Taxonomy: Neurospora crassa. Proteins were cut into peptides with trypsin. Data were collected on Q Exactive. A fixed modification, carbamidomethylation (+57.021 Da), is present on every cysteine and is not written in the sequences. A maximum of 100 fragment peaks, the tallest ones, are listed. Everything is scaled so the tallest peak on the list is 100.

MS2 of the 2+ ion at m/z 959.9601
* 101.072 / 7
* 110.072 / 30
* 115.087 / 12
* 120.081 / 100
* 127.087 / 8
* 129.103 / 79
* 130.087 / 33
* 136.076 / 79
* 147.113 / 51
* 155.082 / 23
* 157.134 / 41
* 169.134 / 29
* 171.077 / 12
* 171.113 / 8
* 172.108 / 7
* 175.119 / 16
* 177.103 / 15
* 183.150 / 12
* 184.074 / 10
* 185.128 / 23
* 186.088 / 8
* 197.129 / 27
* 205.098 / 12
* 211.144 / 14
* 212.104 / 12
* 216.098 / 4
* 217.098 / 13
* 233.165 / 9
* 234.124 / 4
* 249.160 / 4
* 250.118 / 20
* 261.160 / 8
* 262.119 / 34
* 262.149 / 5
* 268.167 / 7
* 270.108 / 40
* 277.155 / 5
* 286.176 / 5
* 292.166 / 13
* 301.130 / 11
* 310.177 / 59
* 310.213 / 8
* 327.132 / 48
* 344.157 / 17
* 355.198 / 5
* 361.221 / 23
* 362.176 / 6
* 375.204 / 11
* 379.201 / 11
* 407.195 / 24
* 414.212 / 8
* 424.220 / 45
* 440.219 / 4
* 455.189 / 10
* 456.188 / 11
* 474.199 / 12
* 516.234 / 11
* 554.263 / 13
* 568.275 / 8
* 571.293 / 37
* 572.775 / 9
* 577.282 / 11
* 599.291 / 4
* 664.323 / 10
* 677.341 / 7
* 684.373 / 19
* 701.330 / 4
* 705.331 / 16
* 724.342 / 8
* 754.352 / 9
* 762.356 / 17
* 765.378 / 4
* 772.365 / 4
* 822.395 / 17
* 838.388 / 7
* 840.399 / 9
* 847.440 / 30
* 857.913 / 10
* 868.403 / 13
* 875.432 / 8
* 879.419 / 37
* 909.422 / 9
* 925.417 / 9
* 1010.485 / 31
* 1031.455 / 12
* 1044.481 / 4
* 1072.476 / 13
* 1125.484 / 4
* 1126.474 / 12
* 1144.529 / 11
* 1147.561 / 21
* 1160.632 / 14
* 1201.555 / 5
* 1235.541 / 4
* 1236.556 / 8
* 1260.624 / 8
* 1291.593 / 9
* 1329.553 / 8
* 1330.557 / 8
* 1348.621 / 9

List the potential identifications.
FGPGDGQLHYYLFNYK
Match confidence: very strong, 99%

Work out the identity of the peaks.
101.072 immonium Q; 110.072 immonium H; 120.081 immonium F; 127.087 int. GP-CO; 129.103 y1-H2O; 130.087 y1-NH3; 136.076 immonium Y; 147.113 y1; 155.082 int. GP; 177.103 a2; 186.088 int. GQ; 205.098 b2; 212.104 int. GPG; 233.165 int. LF-CO; 234.124 int. FN-CO; 249.160 int. YL-CO; 261.160 int. LF; 262.119 int. FN; 270.108 int. PGD; 277.155 int. YL; 292.166 y2-H2O; 301.130 int. HY; 310.177 y2; 327.132 int. YY; 375.204 int. LFN; 407.195 y3-NH3; 414.212 int. LHY; 424.220 y3; 440.219 int. YYL; 455.189 int. PGDGQ; 456.188 b5-H2O; 474.199 b5; 554.263 y4-NH3; 568.275 int. PGDGQL; 571.293 y4; 577.282 int. LHYY; 684.373 y5; 754.352 b8-H2O; 772.365 b8; 847.440 y6; 857.913 y14++; 909.422 b9; 1010.485 y7; 1072.476 b10; 1147.561 y8; 1235.541 b11; 1260.624 y9; 1348.621 b12

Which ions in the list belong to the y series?
y1, y2, y3, y4, y5, y6, y7, y8, y9 and y14.

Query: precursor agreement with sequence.
The error is +0.3 ppm relative to the theoretical m/z of 959.9598.

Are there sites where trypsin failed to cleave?
None were missed.